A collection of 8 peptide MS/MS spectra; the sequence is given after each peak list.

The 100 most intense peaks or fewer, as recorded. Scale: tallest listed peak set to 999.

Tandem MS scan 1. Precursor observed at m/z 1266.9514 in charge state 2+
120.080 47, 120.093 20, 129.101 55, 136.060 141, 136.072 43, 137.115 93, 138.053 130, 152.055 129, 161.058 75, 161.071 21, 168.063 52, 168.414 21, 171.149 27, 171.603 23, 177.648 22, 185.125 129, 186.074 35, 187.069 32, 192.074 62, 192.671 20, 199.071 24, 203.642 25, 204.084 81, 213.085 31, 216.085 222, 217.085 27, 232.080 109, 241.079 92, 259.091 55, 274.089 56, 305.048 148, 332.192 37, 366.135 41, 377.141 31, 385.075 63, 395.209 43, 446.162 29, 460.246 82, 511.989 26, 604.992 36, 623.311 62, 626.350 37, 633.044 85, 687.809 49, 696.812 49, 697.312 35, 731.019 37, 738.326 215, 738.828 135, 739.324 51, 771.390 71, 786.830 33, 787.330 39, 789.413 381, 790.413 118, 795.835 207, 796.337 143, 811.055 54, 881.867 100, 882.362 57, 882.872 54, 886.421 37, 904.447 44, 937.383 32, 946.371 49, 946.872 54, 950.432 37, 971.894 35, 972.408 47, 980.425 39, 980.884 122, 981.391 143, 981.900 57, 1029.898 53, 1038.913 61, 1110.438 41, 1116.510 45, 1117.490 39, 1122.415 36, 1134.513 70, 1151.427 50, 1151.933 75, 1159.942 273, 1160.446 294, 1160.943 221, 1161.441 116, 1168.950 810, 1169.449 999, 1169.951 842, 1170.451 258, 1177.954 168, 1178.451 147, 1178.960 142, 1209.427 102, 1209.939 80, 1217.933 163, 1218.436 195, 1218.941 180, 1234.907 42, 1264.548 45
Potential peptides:
1. FNDS(+79.97)EGDDT(+79.97)EETEDYR(+10.01)QFR(+10.01), probability 0.85
2. FNDS(+79.97)EGDDTEET(+79.97)EDYR(+10.01)QFR(+10.01), probability 0.10
Modifications: phosphorylation on S4, phosphorylation on T9, a heavy SILAC label on R16 and a heavy SILAC label on R19
Precursor error: -0.9 ppm
Protein's organism: Homo sapiens
Fragment assignments (first sequence):
- y5+, 789.413
- y11-H3PO4++, 738.326
- y12-H3PO4++, 795.835
- precursor-H3PO4++ M+1, 1218.436
- precursor-H3PO4++ M+2, 1218.941
- precursor-H3PO4++, 1217.933
- y12-H3PO4++ M+1, 796.337
- y11-H3PO4++ M+1, 738.828
- y1+, 185.125
- y5+ M+1, 790.413
- y14-H3PO4++, 881.867
- y3+, 460.246
- y8+, 1134.513
- y14-H3PO4++ M+1, 882.362
- y15-H3PO4++ M+1, 946.872
- y14-H3PO4++ M+2, 882.872
- y16-H3PO4++, 1029.898
- y11-H3PO4++ M+2, 739.324
- y10-H2O++, 687.809
- y10++, 696.812
- y15-H3PO4++, 946.371
- imm F, 120.080
- y8-H2O+, 1116.510
- y6+, 904.447
- imm Y, 136.072
- y11++, 787.330
- y8-NH3+, 1117.490
- y4+, 626.350
- y6-H2O+, 886.421
- y2+, 332.192
- y10++ M+1, 697.312
- b3+, 377.141
- b4-H3PO4+, 446.162

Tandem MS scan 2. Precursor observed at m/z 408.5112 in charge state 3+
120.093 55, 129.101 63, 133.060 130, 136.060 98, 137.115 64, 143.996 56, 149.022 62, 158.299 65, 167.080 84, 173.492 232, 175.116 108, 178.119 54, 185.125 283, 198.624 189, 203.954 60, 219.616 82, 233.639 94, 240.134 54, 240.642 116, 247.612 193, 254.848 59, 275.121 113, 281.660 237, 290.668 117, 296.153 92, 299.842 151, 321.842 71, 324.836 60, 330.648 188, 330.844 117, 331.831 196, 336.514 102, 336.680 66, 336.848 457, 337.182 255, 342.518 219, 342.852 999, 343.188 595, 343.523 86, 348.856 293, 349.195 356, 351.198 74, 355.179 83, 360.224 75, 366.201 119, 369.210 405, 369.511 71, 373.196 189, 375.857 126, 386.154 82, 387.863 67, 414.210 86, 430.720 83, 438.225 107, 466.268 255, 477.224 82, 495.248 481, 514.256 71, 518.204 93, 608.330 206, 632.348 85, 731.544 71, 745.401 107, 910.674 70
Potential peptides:
1. DQHHLGS(+79.97)PSR(+10.01), probability 0.99
Modifications: phosphorylation on S7 and a heavy SILAC label on R10
Precursor error: -0.2 ppm
Protein's organism: Homo sapiens
Fragment assignments:
- y5-H3PO4+, 495.248
- y3+, 369.210
- y1+, 185.125
- y6-H3PO4+, 608.330
- y7-H3PO4++, 373.196
- precursor-H3PO4+++, 375.857
- y4-H3PO4+, 438.225
- y7-H3PO4+, 745.401
- b4+, 518.204
- y4-H3PO4++, 219.616
- y3-H2O+, 351.198

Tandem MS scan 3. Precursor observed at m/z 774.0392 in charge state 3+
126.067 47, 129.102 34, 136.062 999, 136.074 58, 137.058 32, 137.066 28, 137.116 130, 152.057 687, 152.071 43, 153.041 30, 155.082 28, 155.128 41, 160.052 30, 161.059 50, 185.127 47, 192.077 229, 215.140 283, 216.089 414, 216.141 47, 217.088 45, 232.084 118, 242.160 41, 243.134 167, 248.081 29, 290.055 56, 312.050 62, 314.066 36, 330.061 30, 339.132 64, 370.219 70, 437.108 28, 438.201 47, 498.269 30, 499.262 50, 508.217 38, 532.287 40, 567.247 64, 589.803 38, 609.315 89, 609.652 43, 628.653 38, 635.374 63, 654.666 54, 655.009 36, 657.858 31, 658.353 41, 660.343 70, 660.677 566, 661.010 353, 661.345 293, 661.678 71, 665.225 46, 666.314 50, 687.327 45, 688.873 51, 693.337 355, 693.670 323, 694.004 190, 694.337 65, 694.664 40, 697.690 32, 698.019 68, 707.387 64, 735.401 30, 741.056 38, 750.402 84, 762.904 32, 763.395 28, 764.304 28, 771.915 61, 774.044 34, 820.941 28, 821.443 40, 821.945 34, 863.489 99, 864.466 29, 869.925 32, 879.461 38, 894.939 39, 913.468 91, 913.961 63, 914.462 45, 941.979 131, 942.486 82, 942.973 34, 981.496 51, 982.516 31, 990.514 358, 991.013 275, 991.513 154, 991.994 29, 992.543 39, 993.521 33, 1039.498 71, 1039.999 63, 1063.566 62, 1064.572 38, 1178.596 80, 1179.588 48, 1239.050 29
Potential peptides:
1. LEPGS(+79.97)DVEVK(+8.01)DAELDK(+8.01)EGASK(+8.01), probability 0.99
Modifications: phosphorylation on S5, a heavy SILAC label on K10, a heavy SILAC label on K16 and a heavy SILAC label on K21
Precursor error: +0.5 ppm
Protein's organism: Homo sapiens
Fragment assignments:
- y19-H3PO4++, 990.514
- y19+++, 693.337
- y19+++ M+1, 693.670
- a2+, 215.140
- y19-H3PO4++ M+1, 991.013
- y19+++ M+2, 694.004
- b2+, 243.134
- y19-H3PO4++ M+2, 991.513
- y18-H3PO4++, 941.979
- y1-H2O+, 137.116
- y8+, 863.489
- y17-H3PO4++, 913.468
- y7+, 750.402
- y18-H3PO4++ M+1, 942.486
- y11+, 1178.596
- y19++, 1039.498
- y4+, 370.219
- y19+++ M+3, 694.337
- y13++, 707.387
- y17-H3PO4++ M+1, 913.961
- y19++ M+1, 1039.999
- y6+, 635.374
- y10+, 1063.566
- y14++, 771.915
- y5+, 499.262
- y11+ M+1, 1179.588
- a2+ M+1, 216.141
- int(PGS(+79.97)DVE), 665.225
- y17-H3PO4++ M+2, 914.462
- y1+, 155.128
- y12++ M+1, 658.353
- y2+, 242.160
- y15++, 821.443
- y10++, 532.287
- y9+, 992.543
- y11++, 589.803
- y10+ M+1, 1064.572
- y15++ M+1, 821.945
- y18-H3PO4++ M+2, 942.973
- precursor+++, 774.044
- y14-H2O++, 762.904
- y12++, 657.858
- y14-NH3++, 763.395
- int(PGS(+79.97)D), 437.108

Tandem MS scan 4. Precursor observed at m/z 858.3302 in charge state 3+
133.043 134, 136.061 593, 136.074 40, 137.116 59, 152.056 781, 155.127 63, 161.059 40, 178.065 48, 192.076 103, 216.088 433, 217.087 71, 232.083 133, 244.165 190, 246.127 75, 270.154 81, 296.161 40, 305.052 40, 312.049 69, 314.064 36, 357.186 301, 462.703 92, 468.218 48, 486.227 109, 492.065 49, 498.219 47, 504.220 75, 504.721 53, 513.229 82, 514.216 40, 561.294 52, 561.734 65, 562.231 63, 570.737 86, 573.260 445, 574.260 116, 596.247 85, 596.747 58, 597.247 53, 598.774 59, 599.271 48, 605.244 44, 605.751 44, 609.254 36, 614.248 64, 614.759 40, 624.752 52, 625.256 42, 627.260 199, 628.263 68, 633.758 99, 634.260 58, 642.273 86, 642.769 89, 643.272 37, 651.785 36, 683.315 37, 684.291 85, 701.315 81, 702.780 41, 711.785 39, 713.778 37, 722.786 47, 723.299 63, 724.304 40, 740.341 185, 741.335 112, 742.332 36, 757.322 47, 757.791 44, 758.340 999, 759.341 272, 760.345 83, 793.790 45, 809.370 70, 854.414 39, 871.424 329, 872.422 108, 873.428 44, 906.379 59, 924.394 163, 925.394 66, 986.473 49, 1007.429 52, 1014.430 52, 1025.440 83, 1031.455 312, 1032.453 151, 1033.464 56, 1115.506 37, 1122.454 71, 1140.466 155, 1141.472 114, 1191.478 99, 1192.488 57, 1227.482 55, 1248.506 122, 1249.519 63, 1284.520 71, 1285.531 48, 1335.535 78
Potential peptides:
1. ER(+10.01)DSELS(+79.97)DTDSGC(+57.02)C(+57.02)LGQSESDK(+8.01), probability 0.98
Modifications: a heavy SILAC label on R2, phosphorylation on S7, carbamidomethylation on C13, carbamidomethylation on C14 and a heavy SILAC label on K22
Precursor error: -0.4 ppm
Protein's organism: Homo sapiens
Fragment assignments:
- y7+, 758.340
- y5+, 573.260
- y8+, 871.424
- y9+, 1031.455
- y3+, 357.186
- y7+ M+1, 759.341
- b5+, 627.260
- b6+, 740.341
- b8-H3PO4+, 924.394
- b10-H3PO4+, 1140.466
- y9+ M+1, 1032.453
- imm C(cam), 133.043
- y11+, 1248.506
- y5+ M+1, 574.260
- b10-H3PO4+ M+1, 1141.472
- b6+ M+1, 741.335
- y4+, 486.227
- y8+ M+1, 872.422
- y10+, 1191.478
- b8-H3PO4++, 462.703
- b12-H3PO4++, 642.769
- b10-H3PO4++, 570.737
- y10++, 596.247
- y6-NH3+, 684.291
- b9-H3PO4+, 1025.440
- y7+ M+2, 760.345
- b9-H3PO4++, 513.229
- y2+, 270.154
- y6+, 701.315
- y12+, 1335.535
- b12-H3PO4+, 1284.520
- b7-H3PO4+, 809.370
- b5+ M+1, 628.263
- b8-H3PO4+ M+1, 925.394
- b11-H3PO4++, 614.248
- b13-H3PO4++ M+1, 723.299
- y1+, 155.127
- y11+ M+1, 1249.519
- y1-H2O+, 137.116
- y10++ M+1, 596.747
- y10+ M+1, 1192.488
- y9+ M+2, 1033.464
- y10++ M+2, 597.247
- y9-NH3+, 1014.430
- y11++, 624.752
- a5+, 599.271
- b12-H3PO4+ M+1, 1285.531
- y4-H2O+, 468.218
- b13-H3PO4++, 722.786
- b4+, 498.219
- y8+ M+2, 873.428
- y11++ M+1, 625.256
- b2+, 296.161
- b11-H3PO4++ M+1, 614.759
- y6-H2O+, 683.315
- b12-H3PO4++ M+1, 643.272
- b5-H2O+, 609.254
- b6+ M+2, 742.332

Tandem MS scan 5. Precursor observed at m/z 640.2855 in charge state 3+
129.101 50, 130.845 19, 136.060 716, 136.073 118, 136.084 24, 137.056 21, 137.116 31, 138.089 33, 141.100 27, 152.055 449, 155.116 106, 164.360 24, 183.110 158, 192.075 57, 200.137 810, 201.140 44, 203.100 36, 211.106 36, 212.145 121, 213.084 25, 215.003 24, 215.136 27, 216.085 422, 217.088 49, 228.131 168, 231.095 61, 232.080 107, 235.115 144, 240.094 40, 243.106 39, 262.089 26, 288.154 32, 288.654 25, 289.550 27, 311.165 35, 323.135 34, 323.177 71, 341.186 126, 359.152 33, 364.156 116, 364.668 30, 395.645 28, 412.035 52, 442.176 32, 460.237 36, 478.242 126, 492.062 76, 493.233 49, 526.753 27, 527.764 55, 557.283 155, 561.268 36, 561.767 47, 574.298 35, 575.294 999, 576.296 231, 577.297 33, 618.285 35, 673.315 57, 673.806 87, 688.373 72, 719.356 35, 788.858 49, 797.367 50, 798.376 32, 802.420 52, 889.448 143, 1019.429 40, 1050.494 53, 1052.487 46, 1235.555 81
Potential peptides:
1. NLTEQNS(+79.97)YSNIPHEGK(+8.01), probability 0.98
Modifications: phosphorylation on S7 and a heavy SILAC label on K16
Precursor error: -0.1 ppm
Fragment assignments:
- y5+, 575.294
- a2+, 200.137
- y5+ M+1, 576.296
- b2+, 228.131
- y5-H2O+, 557.283
- int(PH), 235.115
- y8+, 889.448
- y3+, 341.186
- y4+, 478.242
- y2+, 212.145
- imm Y, 136.073
- int(PHE), 364.156
- y11-H3PO4+, 1235.555
- y6+, 688.373
- y3-H2O+, 323.177
- int(TE), 231.095
- y7+, 802.420
- y14-H3PO4++, 797.367
- y10-H3PO4++ M+1, 561.767
- a2+ M+1, 201.140
- b9-H3PO4+, 1019.429
- int(QN), 243.106
- b2-NH3+, 211.106
- y10-H3PO4++, 561.268
- int(TE-CO), 203.100
- y4-H2O+, 460.237
- b3-H2O+, 311.165
- y11-H3PO4++, 618.285
- y5+ M+2, 577.297
- int(TEQ), 359.152
- y5++, 288.154
- y1-H2O+, 137.116
- y9++, 526.753
- int(LT), 215.136
- int(TE-H2O), 213.084

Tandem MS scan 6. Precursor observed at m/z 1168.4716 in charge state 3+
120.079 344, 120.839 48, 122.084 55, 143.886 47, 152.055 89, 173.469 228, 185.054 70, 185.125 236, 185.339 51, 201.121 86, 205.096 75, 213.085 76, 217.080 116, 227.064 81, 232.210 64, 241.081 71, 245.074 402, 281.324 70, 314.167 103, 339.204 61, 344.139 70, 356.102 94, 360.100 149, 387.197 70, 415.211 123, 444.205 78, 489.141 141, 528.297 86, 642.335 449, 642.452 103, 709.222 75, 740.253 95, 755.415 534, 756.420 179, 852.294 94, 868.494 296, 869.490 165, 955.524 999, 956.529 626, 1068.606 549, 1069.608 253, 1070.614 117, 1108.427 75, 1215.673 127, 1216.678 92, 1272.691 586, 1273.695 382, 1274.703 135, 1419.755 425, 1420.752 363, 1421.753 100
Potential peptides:
1. QTDVS(+79.97)EDS(+79.97)NDDMDEDEVFGFISLLNLTER(+10.01), probability 0.90
2. QT(+79.97)DVS(+79.97)EDSNDDMDEDEVFGFISLLNLTER(+10.01), probability 0.05
Modifications: phosphorylation on S5, phosphorylation on S8 and a heavy SILAC label on R29
Precursor error: +0.2 ppm
Protein's organism: Homo sapiens
Fragment assignments (first sequence):
- y8+, 955.524
- y8+ M+1, 956.529
- y11+, 1272.691
- y9+, 1068.606
- y6+, 755.415
- y5+, 642.335
- y12+, 1419.755
- int(ED), 245.074
- y11+ M+1, 1273.695
- y12+ M+1, 1420.752
- imm F, 120.079
- y7+, 868.494
- y9+ M+1, 1069.608
- y1+, 185.125
- y6+ M+1, 756.420
- y7+ M+1, 869.490
- int(DED), 360.100
- int(DEDE), 489.141
- y11+ M+2, 1274.703
- y10+, 1215.673
- y3+, 415.211
- y9+ M+2, 1070.614
- int(TD), 217.080
- y2+, 314.167
- y12+ M+2, 1421.753
- b6+, 740.253
- y10+ M+1, 1216.678
- y4+, 528.297
- int(IS), 201.121
- int(ED-H2O), 227.064
- b4+, 444.205
- b2-NH3+, 213.085
- int(FG), 205.096
- int(DEV), 344.139

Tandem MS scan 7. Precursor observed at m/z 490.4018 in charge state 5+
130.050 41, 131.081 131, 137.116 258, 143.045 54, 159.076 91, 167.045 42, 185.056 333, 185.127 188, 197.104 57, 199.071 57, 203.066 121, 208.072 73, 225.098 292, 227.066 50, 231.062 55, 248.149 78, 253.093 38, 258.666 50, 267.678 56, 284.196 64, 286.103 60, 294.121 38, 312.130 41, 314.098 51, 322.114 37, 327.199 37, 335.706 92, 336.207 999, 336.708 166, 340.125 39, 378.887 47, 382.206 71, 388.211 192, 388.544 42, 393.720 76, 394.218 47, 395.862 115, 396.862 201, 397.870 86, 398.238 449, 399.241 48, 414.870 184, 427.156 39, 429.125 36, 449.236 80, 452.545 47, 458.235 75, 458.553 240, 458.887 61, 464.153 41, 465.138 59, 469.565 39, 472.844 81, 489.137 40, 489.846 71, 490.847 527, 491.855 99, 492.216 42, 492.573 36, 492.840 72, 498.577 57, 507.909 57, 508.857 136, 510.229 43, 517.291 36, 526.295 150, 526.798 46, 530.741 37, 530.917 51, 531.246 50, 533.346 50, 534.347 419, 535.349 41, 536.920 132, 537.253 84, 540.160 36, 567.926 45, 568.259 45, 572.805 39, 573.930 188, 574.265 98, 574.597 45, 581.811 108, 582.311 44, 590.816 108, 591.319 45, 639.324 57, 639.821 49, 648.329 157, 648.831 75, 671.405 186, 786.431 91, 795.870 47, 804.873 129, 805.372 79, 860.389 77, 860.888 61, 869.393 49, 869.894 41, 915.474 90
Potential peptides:
1. DDSHSAEDS(+79.97)EDEK(+8.01)EDHK(+8.01)NVR(+10.01), probability 0.98
Modifications: phosphorylation on S9, a heavy SILAC label on K13, a heavy SILAC label on K17 and a heavy SILAC label on R20
Precursor error: +0.2 ppm
Protein's organism: Homo sapiens
Fragment assignments:
- y5++, 336.207
- y3+, 398.238
- y4+, 534.347
- int(SH), 225.098
- y1+, 185.127
- y5+, 671.405
- y5++ M+1, 336.708
- y10++, 648.329
- y8++, 526.295
- int(SA-CO), 131.081
- y13-H3PO4++, 804.873
- a2+, 203.066
- y9-H2O++, 581.811
- y9++, 590.816
- int(SA), 159.076
- y6+, 786.431
- y7+, 915.474
- y7-H2O++, 449.236
- y13-H3PO4++ M+1, 805.372
- y6++, 393.720
- y10++ M+1, 648.831
- y2+, 284.196
- y10-H2O++, 639.324
- int(SH-CO), 197.104
- y4++, 267.678
- b2+, 231.062
- y14-H3PO4++, 869.393
- y10-H2O++ M+1, 639.821
- y3+ M+1, 399.241
- y6++ M+1, 394.218
- y8++ M+1, 526.798
- y9++ M+1, 591.319
- y9-H2O++ M+1, 582.311
- int(EDEK(+8.01)), 510.229
- y4+ M+1, 535.349
- int(SHS), 312.130
- y14-H3PO4++ M+1, 869.894
- int(DSHS), 427.156
- int(DSH), 340.125
- int(DH), 253.093
- int(SHS-H2O), 294.121
- int(DSH-H2O), 322.114
- y8-H2O++, 517.291

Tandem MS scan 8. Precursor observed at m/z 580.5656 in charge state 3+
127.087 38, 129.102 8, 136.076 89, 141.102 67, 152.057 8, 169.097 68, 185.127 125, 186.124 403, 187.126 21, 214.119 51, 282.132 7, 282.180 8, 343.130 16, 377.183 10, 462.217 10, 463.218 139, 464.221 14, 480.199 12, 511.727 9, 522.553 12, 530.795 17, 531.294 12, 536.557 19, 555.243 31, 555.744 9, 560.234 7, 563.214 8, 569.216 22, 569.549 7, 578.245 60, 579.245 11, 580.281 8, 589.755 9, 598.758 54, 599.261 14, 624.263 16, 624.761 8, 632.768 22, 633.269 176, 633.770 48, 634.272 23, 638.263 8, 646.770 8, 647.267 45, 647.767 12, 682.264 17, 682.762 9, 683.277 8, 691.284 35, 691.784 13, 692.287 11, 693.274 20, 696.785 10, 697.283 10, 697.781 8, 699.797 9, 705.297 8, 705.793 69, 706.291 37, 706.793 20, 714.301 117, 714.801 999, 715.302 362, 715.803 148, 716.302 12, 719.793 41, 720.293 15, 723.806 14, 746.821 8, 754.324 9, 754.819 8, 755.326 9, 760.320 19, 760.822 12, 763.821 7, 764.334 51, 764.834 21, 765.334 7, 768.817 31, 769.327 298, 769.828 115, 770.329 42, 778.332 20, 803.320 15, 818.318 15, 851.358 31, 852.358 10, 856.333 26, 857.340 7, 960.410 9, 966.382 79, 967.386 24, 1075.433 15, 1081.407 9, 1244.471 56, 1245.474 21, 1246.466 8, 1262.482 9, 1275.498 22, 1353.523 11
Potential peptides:
1. NVYS(+79.97)SSR(+10.01)YDDYDR(+10.01), probability 0.95
Modifications: phosphorylation on S4, a heavy SILAC label on R7 and a heavy SILAC label on R13
Precursor error: +0.6 ppm
Protein's organism: Homo sapiens
Fragment assignments:
- y11-H3PO4++, 714.801
- a2+, 186.124
- y11-H3PO4++ M+1, 715.302
- y10-H3PO4++, 633.269
- y11-H3PO4++ M+2, 715.803
- y3+, 463.218
- y1+, 185.127
- imm Y, 136.076
- y4+, 578.245
- y9++, 598.758
- b2+, 214.119
- y12-H3PO4++, 764.334
- y10-H3PO4++ M+1, 633.770
- y8++, 555.243
- y6+, 856.333
- y10-H3PO4++ M+2, 634.272
- a2+ M+1, 187.126
- y12-H3PO4++ M+1, 764.834
- y5+, 693.274
- y10++, 682.264
- y9++ M+1, 599.261
- y3+ M+1, 464.221
- y11-H3PO4++ M+3, 716.302
- y4+ M+1, 579.245
- b3+, 377.183
- y9-H2O++, 589.755
- y7++, 511.727
- y8++ M+1, 555.744
- y10++ M+1, 682.762
- y12-H3PO4++ M+2, 765.334
- y4-H2O+, 560.234
- y6+ M+1, 857.340

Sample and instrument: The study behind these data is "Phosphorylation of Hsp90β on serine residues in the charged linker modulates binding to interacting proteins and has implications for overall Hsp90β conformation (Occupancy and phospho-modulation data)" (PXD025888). The sample originates from Homo sapiens. Spectra from Orbitrap Fusion.